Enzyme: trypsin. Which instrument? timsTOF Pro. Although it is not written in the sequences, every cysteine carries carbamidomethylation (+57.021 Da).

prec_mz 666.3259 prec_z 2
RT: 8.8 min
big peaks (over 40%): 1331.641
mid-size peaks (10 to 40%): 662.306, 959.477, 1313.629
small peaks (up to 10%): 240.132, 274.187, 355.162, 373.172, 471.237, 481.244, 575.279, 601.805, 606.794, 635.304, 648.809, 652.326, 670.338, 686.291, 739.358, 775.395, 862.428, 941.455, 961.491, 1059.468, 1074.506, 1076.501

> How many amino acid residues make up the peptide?
Residues: 12.

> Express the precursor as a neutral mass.
Neutral mass: 1330.637 Da; formula: (m/z − 1.00728) × 2.

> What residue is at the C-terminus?
Arginine [R].

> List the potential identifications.
EKDPSLSGEDVR
ID confidence: very high, 99%

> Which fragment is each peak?
274.187 y2
575.279 y5
662.306 y6
775.395 y7
862.428 y8
959.477 y9
1074.506 y10
601.805 y11++
373.172 b3
670.338 b6
471.237 y9-H2O++
240.132 b2-H2O
355.162 b3-H2O
652.326 b6-H2O
739.358 b7-H2O
1331.641 p

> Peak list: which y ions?
y2, y5, y6, y7, y8, y9, y10 and y11.

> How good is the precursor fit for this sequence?
Error in ppm: +0.6 (calculated m/z 666.3255).

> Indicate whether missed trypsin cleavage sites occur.
1, on the C-terminal side of K2.